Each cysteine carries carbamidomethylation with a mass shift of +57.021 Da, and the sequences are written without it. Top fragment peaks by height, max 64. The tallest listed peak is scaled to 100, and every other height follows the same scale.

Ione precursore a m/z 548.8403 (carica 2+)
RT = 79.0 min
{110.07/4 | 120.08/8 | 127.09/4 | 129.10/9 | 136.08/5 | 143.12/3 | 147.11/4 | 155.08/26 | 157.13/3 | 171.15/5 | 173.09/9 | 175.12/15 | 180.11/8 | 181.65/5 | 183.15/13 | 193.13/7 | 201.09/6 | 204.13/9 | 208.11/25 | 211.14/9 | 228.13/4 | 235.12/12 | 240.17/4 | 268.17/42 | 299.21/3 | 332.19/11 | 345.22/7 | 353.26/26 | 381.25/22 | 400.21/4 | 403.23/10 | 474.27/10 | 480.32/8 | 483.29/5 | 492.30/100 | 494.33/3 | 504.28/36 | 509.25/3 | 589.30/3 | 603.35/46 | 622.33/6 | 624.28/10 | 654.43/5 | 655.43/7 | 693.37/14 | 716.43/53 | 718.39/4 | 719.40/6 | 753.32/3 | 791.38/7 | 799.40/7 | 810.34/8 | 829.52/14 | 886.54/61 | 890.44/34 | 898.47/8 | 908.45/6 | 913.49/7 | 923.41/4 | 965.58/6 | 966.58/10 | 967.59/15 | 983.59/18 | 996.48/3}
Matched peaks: y1 at 147.11 | y2 at 204.13 | y4 at 332.19 | y5 at 403.23 | y6 at 504.28 | y7 at 603.35 | y8 at 716.43 | y9 at 829.52 | y10 at 886.54 | y11 at 983.59 | y11++ at 492.30 | b2 at 211.14 | b3 at 268.17 | b4 at 381.25 | b5 at 494.33 | y1-H2O at 129.10 | y11-H2O at 965.58 | y11-H2O++ at 483.29 | b2-H2O at 193.13 | a2 at 183.15 | a3 at 240.17 | a4 at 353.26 | internal PG-CO at 127.09 | internal PG at 155.08 | internal TA at 173.09 | internal PGLLV at 480.32
Peptide matches: {"LPGLLVTAGAGK": "high"}
Formula: C50H89N13O14 | Monoisotopic mass: 1095.6652 Da | Precursor mass error: +0.8 ppm | Bond coverage: 10 of 11 | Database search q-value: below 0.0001 | Protein: Conserved protein (Rv2683, I6X540) | Location: 49-60 | Residues whose order the peaks leave open: G9-A10

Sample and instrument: Source species: Mycobacterium tuberculosis H37Rv. Proteolytic enzyme: trypsin. Analysis was carried out on Orbitrap Eclipse.